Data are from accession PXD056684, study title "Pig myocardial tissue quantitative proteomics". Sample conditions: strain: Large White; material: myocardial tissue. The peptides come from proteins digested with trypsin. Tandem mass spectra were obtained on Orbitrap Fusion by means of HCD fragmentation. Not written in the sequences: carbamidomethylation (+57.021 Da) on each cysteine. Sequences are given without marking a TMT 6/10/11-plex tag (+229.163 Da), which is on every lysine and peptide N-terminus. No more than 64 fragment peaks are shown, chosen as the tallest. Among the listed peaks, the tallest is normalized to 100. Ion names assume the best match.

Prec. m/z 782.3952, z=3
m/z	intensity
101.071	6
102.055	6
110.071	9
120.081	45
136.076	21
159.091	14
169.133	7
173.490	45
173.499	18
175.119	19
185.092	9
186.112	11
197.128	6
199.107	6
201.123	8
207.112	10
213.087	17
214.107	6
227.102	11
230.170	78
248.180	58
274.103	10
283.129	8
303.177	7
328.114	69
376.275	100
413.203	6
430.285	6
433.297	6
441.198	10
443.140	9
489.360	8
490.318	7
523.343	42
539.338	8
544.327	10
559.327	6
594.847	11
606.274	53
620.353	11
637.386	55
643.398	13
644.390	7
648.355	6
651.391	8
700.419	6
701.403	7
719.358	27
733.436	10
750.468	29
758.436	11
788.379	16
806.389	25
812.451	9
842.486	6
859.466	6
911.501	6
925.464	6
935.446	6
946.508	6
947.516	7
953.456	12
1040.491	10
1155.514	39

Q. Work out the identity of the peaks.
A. 376.28 y1 +K | 523.34 y2 +F | 637.39 y3 +N | 750.47 y4 +L | 606.27 b3 +TCD | 719.36 b4 +I | 806.39 b5 +S | 953.46 b6 +F | 1040.49 b7 +S | 1155.51 b8 +D | 620.35 y3-NH3 | 733.44 y4-NH3 | 788.38 b5-H2O | 935.45 b6-H2O | 925.46 a6 | 185.09 DP-CO internal | 201.12 IS internal | 213.09 DP internal | 328.11 DPD internal | 441.20 PDDL internal | 443.14 DPDD internal | 120.08 F immonium | 230.17 intact tag

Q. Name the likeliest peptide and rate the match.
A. TCDISFSDPDDLLNFK
Conf.: very high
Other possibilities: nothing close

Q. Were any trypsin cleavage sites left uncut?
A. None were missed.

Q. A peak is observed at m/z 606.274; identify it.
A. The identity of the m/z 606.274 peak is b3: the first 3 residues (TCD), charge 1+.

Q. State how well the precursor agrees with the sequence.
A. Calculated m/z: 782.3960; error: -1.1 ppm.

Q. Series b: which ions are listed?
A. b3, b4, b5, b6, b7 and b8.